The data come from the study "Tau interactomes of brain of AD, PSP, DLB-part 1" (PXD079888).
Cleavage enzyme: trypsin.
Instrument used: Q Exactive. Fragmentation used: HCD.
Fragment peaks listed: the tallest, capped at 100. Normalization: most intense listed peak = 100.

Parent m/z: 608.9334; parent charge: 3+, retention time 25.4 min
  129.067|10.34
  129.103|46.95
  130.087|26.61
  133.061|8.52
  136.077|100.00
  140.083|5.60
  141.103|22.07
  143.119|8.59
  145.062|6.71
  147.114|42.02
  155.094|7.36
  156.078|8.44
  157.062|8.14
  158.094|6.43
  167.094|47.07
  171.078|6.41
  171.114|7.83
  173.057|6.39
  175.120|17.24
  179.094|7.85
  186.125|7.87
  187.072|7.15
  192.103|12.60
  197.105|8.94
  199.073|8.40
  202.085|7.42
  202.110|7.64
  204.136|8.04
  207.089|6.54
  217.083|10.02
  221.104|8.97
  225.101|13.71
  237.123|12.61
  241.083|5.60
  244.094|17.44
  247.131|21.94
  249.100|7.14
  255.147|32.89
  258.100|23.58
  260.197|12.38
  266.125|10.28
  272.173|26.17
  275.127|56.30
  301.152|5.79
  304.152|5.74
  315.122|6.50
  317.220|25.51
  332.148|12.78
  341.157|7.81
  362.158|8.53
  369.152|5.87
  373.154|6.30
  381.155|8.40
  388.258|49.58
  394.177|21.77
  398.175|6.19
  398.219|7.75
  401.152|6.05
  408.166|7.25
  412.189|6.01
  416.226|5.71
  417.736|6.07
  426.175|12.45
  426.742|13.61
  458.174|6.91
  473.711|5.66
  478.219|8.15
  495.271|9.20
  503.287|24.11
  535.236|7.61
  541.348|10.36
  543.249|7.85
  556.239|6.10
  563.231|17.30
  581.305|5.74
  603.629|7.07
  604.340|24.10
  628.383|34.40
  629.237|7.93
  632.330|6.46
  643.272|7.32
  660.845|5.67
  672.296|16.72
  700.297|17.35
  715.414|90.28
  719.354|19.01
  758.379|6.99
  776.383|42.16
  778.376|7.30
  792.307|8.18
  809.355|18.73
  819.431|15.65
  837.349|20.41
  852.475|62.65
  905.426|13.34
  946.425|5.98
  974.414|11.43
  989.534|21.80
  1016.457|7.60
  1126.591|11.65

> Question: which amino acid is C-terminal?
K (lysine).

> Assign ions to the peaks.
147.11 y1+
260.20 y2+
317.22 y3+
388.26 y4+
503.29 y5+
604.34 y6+
719.35 y7+
776.38 y8+
905.43 y9+
792.31 b6+
129.10 y1-H2O+
130.09 y1-NH3+
758.38 y8-H2O+
1016.46 y10-NH3+
237.12 a2+
244.09 internal-DAG
381.16 internal-HQD
136.08 imm. Y

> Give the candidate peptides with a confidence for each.
1. YTM(ox)HQDQEGDTDAGLK | 98%

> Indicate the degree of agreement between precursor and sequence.
The expected m/z is 608.9283, making the error +8.3 ppm.